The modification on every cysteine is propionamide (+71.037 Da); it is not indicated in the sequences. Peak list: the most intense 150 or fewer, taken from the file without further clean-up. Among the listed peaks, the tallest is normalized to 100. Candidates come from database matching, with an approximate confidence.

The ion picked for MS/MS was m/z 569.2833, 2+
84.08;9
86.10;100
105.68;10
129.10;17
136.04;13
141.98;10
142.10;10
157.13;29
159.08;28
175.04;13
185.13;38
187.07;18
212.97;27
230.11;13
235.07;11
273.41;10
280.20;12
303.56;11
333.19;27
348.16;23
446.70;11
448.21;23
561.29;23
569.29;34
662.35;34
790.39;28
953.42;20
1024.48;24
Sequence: IAM(+31.99)QTLDTGR [90%]
PTMs: dioxidation on M3; Elemental formula: C45H80N14O18S; Calculated monoisotopic mass: 1136.5496 Da; Backbone bonds with an ion: 7 of 9; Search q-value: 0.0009; Protein's organism: Bos taurus; Observed mass: 1136.552 Da; Stretches of unproven order: T8-R10
Matched peaks:
86.10 → immonium L/I
157.13 → a2
159.08 → int. TG
185.13 → b2
230.11 → int. QT
235.07 → int. AM(+31.99)
333.19 → y3
348.16 → b3
448.21 → y4
561.29 → y5
662.35 → y6
1024.48 → y9

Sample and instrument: Biological source: Bos taurus. Conditions of this sample: strain: German Holstein; material: kidney cortex and medulla; medium: total mixed ration, 15% crude protein. Digestion of the proteins employed trypsin. Run on Q Exactive HF.